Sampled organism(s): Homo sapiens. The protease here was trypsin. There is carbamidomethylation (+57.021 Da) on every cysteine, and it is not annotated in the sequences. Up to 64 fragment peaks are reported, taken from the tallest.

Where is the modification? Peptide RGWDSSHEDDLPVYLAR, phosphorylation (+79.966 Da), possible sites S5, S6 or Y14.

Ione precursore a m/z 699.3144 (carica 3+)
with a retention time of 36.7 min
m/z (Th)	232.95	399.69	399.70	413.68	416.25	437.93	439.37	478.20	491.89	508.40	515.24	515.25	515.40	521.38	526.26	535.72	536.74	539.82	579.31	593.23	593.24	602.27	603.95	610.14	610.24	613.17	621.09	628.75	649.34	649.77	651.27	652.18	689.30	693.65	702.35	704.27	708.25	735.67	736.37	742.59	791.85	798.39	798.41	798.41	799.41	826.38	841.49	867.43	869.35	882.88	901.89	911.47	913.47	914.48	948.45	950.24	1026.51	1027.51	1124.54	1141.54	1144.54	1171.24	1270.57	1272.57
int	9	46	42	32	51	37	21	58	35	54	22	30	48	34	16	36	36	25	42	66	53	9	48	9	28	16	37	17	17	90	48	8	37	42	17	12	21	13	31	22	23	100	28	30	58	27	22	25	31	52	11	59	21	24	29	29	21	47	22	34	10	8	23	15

The site is Y14, and the peptide is written RGWDSSHEDDLPVY(+79.97)LAR. The signal assigned to b10²⁺ at 593.23, b11²⁺ at 649.77 and y6 at 798.39 is compatible with Y14 and not with S6. What is seen for b10²⁺ at 593.23, b11²⁺ at 649.77 and y6 at 798.39 fits Y14 and does not fit S5.

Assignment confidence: almost certain, 99%
Peak annotations:
mz,ion
798.39,y6
399.70,y6²⁺
911.47,y7
1026.51,y8
1141.54,y9
1270.57,y10
515.24,b4
602.27,b5
689.30,b6
413.68,b7²⁺
478.20,b8²⁺
535.72,b9²⁺
593.23,b10²⁺
649.77,b11²⁺
869.35,b14²⁺
693.65,prec-NH3³⁺